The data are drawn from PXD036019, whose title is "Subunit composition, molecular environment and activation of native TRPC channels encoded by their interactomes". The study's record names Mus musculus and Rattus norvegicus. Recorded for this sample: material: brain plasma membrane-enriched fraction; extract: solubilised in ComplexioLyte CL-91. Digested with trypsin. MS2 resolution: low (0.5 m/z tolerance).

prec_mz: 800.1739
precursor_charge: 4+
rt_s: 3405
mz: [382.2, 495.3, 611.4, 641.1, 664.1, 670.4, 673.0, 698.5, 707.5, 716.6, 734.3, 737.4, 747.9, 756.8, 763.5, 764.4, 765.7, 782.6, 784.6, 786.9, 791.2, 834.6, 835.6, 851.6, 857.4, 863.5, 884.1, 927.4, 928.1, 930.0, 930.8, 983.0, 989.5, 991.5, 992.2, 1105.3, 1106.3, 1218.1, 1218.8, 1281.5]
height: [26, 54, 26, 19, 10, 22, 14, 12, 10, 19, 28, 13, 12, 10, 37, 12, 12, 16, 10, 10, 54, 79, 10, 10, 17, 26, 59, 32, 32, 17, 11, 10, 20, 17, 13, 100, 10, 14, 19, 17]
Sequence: RDILITQM(ox)GTAQSVSLKPGPVPEPGAEPHR
Conf.: very likely
Modified residues: oxidation on M8 | Theoretical neutral mass: 3196.6663 Da | Intensity explained: 71% | Protein match: Protein bassoon (Bsn, O88778) | Position in protein: 1807-1836 | Neutral mass: 3196.666 Da | Residues the ladder does not order: R1-I5, T6-Q7, M8-A11, P18-V21, P22-E23, P24-R30
Marked peaks: 1105.3: b21++, 834.6: y16++, 884.1: y17++, 495.3: y9++, 791.2: y15++, 763.5: y7+, 927.4: y18++, 734.3: y14++, 611.4: b5+, 863.5: y25+++, 382.2: y7++, 670.4: y13++, 989.5: y9+, 716.6: b13++, 930.0: b17++, 991.5: y19++, 1218.1: b23++, 673.0: b12++, 764.4: y7+ isotope, 786.9: y23+++